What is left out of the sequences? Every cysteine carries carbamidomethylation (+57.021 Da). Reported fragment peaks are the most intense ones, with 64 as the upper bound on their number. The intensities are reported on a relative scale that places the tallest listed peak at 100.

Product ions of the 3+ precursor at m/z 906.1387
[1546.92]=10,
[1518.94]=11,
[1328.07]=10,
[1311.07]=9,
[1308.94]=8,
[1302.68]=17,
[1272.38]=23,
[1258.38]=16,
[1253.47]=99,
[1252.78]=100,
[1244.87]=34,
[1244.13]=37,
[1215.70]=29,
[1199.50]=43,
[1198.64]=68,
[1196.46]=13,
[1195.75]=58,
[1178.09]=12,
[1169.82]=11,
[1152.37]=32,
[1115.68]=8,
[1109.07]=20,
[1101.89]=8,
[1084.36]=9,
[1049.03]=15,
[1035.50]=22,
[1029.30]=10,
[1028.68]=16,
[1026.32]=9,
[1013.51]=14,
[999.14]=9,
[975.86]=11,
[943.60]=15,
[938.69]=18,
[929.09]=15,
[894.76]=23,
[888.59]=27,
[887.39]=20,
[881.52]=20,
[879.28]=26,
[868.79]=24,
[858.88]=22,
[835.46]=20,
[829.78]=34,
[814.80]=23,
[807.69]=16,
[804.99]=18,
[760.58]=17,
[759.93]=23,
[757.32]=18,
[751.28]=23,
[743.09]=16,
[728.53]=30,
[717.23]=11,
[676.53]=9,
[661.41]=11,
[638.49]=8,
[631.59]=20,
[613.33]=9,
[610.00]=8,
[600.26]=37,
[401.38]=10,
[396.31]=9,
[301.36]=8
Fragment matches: 401.38 = y3 | 661.41 = y5 | 938.69 = y7 | 1198.64 = y9 | 600.26 = y9++ | 728.53 = y11++ | 814.80 = y13++ | 610.00 = y15+++ | 1035.50 = y17++ | 1109.07 = y18++ | 1152.37 = y19++ | 1195.75 = y20++ | 1252.78 = y21++ | 868.79 = y22+++ | 631.59 = b12++ | 1518.94 = b14 | 759.93 = b14++ | 1028.68 = b18++ | 396.31 = b4-H2O | 1101.89 = b19++ or y8 | 1199.50 = y9 isotope
First choice: IVNSSM[+15.9949]ELAQTAKEPYNYFLLLR
Estimated confidence: almost certain, 99%
Lower-ranked matches: -
Modified residues: oxidation on M6
Calculated mass: 2715.3942 Da
Mass error: +0.0 ppm
Matched intensity: 43%
Cleavages seen: 13 of 22
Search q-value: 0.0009
Protein match: Transformation/transcription domain-associated protein (TRRAP, Q9Y4A5)
Position in protein: 739-761
Measured neutral mass: 2715.394 Da

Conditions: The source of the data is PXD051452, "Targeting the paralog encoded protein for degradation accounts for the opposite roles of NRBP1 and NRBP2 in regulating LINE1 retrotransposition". The sample was sourced from Homo sapiens. Experimental condition: strain: MCF-7; material: cells; extract: immunoprecipitate, in-gel trypsin digest. Enzyme used for proteolysis: trypsin. Low-resolution MS/MS; allow 0.5 m/z on fragment masses.